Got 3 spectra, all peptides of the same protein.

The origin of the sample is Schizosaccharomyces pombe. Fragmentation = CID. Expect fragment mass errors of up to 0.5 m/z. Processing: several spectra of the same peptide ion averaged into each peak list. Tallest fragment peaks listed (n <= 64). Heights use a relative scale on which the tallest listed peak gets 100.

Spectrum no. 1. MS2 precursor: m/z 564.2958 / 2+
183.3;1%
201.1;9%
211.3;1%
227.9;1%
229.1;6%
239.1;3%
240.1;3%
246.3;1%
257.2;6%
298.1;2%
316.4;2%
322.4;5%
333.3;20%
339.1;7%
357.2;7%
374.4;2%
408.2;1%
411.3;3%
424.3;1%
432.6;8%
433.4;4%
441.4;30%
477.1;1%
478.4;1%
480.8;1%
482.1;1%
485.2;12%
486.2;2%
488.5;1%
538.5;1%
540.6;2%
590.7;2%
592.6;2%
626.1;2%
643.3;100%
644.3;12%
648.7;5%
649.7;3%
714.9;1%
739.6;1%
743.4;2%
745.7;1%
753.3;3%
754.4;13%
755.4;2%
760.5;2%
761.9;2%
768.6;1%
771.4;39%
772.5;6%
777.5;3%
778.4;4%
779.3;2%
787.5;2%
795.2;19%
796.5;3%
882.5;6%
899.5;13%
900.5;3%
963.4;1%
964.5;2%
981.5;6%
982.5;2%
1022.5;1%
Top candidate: DLQQPNVWK, probability 0.99
Peaks accounted for:
a2: 201.1
b2: 229.1
y5 2+: 322.4
y2: 333.3
b3-H2O: 339.1
b3: 357.2
b4: 485.2
b4 iso1: 486.2
y5: 643.3
y5 iso1: 644.3
y6-NH3: 754.4
y6-NH3 iso1: 755.4
y6: 771.4
y6 iso1: 772.5
b7-H2O: 777.5
b7-NH3: 778.4
b7-NH3 iso1: 779.3
y7-NH3: 882.5
y7: 899.5
y7 iso1: 900.5
b8: 981.5
b8 iso1: 982.5

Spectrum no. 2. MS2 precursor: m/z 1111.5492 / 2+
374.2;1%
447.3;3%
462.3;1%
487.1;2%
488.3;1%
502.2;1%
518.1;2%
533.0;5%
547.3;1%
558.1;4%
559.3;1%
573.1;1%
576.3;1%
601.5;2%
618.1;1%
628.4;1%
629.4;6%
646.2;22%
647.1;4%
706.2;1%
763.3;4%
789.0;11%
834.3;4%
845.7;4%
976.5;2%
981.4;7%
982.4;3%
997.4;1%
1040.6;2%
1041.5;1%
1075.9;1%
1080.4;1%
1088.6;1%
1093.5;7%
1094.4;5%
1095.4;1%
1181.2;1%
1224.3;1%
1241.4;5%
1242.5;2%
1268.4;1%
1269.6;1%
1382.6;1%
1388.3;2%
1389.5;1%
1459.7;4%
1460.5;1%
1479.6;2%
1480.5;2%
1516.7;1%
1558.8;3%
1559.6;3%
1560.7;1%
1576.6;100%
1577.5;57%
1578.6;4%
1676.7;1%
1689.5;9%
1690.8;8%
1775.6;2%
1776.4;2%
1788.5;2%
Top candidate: AAQYVLPPNSTVFAGC(cam)VGQDK, probability 0.99
Peaks accounted for:
y4: 447.3
b5: 533.0
b6-NH3: 629.4
b6: 646.2
b6 iso1: 647.1
y7: 763.3
y15 2+: 789.0
y8: 834.3
y16 2+: 845.7
y18 2+: 976.5
y9: 981.4
y9 iso1: 982.4
b12: 1241.4
b12 iso1: 1242.5
b14: 1459.7
b14 iso1: 1460.5
y15-H2O: 1558.8
y15-NH3: 1559.6
y15-NH3 iso1: 1560.7
y15: 1576.6
y15 iso1: 1577.5
y16: 1689.5

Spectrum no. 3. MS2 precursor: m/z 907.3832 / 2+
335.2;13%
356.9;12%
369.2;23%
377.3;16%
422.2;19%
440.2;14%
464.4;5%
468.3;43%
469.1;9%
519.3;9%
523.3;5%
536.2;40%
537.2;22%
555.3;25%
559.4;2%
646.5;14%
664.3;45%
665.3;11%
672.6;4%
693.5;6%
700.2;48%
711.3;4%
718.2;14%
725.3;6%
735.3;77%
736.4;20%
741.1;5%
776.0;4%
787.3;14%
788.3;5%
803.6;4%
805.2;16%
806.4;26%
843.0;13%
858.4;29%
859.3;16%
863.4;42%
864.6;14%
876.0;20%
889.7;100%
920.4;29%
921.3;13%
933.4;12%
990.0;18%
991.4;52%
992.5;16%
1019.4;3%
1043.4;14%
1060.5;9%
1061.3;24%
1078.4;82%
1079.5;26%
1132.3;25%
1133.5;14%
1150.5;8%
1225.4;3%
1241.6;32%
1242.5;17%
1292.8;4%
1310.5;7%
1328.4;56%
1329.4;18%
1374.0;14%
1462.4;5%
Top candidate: EPC(cam)VSYSAGGAAQNSC(cam)R, probability 0.99
Peaks accounted for:
y2: 335.2
b3-H2O: 369.2
y3: 422.2
b4-H2O: 468.3
b4-H2O iso1: 469.1
y4-NH3: 519.3
y4: 536.2
b5-H2O: 555.3
y5: 664.3
y5 iso1: 665.3
y6: 735.3
y7: 806.4
y16 2+: 843.0
y8: 863.4
y8 iso1: 864.6
y9: 920.4
y9 iso1: 921.3
b9-H2O: 933.4
y10: 991.4
y10 iso1: 992.5
y11-H2O: 1060.5
y11: 1078.4
b11: 1079.5
b12: 1150.5
y12: 1241.6
y12 iso1: 1242.5
y13-H2O: 1310.5
y13: 1328.4
y13 iso1: 1329.4

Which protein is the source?
Adenosine kinase (ado1, P78825).

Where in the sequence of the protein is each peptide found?
EPCVSYSAGGAAQNSCR (48-64), AAQYVLPPNSTVFAGCVGQDK (65-85), DLQQPNVWK (141-149).

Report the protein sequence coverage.
The coverage comes to 47 of 340 residues, or 14%.